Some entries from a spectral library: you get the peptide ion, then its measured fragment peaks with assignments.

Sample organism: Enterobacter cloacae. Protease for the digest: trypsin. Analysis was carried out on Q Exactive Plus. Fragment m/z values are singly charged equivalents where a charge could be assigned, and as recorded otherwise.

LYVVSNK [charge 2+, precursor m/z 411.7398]
60.045  4 imm(S)
60.056  1
61.364  1
69.071  1
70.066  21
70.726  3
72.082  33 imm(V)
74.061  12
76.877  1
84.045  4
84.081  16 imm(K-17)
86.097  100 imm(L/I)
87.056  5 imm(N)
88.040  7
89.037  1
97.688  2
101.072  2
102.056  4
106.033  2
107.960  1
110.072  11
112.087  3
113.071  1
115.087  5
116.071  2
120.081  11
127.087  4
129.065  1
129.103  37 y1-18
129.112  2
129.349  1
130.087  7 y1-17
133.043  2
136.076  86 imm(Y)
141.066  3
143.118  3
145.097  2
147.113  10 y1
156.739  1
157.097  3
158.092  3
159.076  1
171.150  3 VV-28 internal
173.130  2
175.120  13
177.103  1
181.098  2
195.078  2
197.129  7
199.071  2
199.145  4 VV internal
201.123  3
207.113  10
213.107  1
215.139  2
221.665  1
226.121  4
235.144  4 YV-28 internal
244.130  2 y2-17
249.160  48 a2
261.156  9 y2
263.141  3 YV internal
271.177  1
277.155  16 b2
288.203  6
313.150  3
327.080  3
329.189  1
330.855  1
331.162  3 y3-17
344.671  2
348.189  25 y3
357.217  2
357.724  2
361.199  18
369.128  4
393.227  2
416.299  2
423.826  1
442.280  3
447.257  13 y4
529.316  2
546.325  38 y5
590.271  7
600.343  2
617.183  1
644.278  2
661.308  10
706.005  2
709.393  12 y6
709.500  1
Posterior probability: 0.99